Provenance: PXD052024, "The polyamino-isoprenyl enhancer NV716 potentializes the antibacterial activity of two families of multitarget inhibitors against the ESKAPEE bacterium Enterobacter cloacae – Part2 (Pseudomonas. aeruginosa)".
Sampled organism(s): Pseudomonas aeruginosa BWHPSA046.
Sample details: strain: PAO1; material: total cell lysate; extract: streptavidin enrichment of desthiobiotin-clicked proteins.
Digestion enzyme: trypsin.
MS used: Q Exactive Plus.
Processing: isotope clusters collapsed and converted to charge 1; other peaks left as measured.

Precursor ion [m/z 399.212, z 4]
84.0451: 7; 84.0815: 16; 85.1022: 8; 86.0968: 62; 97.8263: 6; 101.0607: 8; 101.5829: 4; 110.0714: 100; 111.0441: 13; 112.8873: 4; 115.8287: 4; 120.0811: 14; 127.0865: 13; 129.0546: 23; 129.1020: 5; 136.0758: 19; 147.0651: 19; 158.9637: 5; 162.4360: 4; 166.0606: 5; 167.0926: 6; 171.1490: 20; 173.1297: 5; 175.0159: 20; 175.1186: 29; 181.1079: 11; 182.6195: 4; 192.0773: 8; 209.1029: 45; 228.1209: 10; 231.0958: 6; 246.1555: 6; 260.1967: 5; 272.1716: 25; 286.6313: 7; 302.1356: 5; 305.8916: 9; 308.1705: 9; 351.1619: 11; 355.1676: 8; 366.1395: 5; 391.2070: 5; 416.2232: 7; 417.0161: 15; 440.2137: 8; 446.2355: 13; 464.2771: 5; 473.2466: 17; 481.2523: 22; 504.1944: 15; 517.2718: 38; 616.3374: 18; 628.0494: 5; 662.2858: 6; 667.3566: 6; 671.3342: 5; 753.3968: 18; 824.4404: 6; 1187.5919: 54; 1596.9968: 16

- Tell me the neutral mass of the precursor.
  Neutral mass: 1592.819 Da; formula: (m/z − 1.00728) × 4.

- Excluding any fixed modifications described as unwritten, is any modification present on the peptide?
  No modification to report.

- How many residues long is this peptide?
  It contains 15 residues.

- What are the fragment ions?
  175.1186 y1+ +R; 446.2355 y4+ +AAE; 517.2718 y5+ +A; 616.3374 y6+ +V; 753.3968 y7+ +H; 824.4404 y8+ +A; 481.2523 y9++ +H; 1187.5919 y11+ +PE; 308.1705 b6-H2O++; 171.1490 a2+; 84.0451 immonium E-H2O; 110.0714 immonium H

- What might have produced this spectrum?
  VVAHPEHAHVAAAER
Confidence: 0.99

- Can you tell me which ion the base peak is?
  m/z 110.0714 corresponds to immonium H, i.e. the immonium ion of histidine.